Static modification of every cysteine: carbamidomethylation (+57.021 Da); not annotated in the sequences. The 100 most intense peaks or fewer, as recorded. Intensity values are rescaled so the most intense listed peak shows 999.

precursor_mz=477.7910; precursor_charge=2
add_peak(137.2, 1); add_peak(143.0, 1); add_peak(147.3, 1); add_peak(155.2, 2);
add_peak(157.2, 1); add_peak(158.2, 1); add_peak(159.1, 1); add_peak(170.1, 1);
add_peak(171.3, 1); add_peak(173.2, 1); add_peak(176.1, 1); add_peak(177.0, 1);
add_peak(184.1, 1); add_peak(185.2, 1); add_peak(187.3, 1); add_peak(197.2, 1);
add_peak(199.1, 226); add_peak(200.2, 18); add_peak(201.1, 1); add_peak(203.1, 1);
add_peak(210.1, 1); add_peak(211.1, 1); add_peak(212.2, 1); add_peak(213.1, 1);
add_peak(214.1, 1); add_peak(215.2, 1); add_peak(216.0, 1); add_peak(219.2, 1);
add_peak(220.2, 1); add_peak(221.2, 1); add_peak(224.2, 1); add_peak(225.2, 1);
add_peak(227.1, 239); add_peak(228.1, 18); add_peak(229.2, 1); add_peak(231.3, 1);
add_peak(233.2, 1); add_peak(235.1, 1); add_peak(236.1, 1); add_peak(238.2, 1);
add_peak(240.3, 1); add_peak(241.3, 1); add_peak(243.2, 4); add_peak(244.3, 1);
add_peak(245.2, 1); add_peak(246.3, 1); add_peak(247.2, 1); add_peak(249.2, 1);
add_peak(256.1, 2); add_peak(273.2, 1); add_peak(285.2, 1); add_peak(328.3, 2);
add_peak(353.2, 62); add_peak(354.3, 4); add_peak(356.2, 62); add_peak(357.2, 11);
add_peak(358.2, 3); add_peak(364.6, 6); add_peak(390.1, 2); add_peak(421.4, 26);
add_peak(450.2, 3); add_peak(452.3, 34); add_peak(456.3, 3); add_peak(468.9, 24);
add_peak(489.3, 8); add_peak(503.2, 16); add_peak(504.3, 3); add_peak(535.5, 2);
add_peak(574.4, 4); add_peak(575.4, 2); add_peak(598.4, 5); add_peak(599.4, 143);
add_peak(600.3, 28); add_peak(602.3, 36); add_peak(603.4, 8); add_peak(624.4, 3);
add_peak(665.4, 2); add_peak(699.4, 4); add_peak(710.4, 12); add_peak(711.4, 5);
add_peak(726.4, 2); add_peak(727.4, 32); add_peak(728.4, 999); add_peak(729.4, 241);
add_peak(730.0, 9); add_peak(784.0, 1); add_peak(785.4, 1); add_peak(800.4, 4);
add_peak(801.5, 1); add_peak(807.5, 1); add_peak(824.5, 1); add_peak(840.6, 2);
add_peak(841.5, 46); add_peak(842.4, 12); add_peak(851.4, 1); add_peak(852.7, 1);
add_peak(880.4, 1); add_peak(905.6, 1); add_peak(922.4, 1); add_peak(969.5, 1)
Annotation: 353.2: y3 +PTK[+8.0142] | 452.3: y4 +V | 599.4: y5 +F | 728.4: y6 +E | 841.5: y7 +I | 421.4: y7^2 | 227.1: b2 +II | 356.2: b3 +E | 602.3: b5 +FV | 199.1: a2 | 468.9: prec-18^2 | 354.3: y3 M+1 | 357.2: b3 M+1 | 600.3: y5 M+1 | 603.4: b5 M+1 | 729.4: y6 M+1 | 842.4: y7 M+1
Top hit: IIEFVPTK[+8.0142]
Probability correct: 99%
Mods: a heavy SILAC label on K8 | Elemental formula: C40[13C]6H75N7[15N]2O12 | Theoretical neutral mass: 953.5677 Da | Precursor error: -0.3 ppm | Share of listed intensity explained: 92% | Cleavages seen: 5 of 7 | Source protein: Acetyl-CoA carboxylase 1 (ACACA, Q13085) | Protein positions: 1922-1929 | Organism: Homo sapiens | Measured neutral mass: 953.567 Da

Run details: In terms of species, the sample is from Homo sapiens. Recorded for this sample: strain: 293T; material: cell lysate; extract: streptavidin affinity purification. Protease used: trypsin. The measurements were made on LTQ Orbitrap Velos. Fragment tolerance: 0.5 m/z.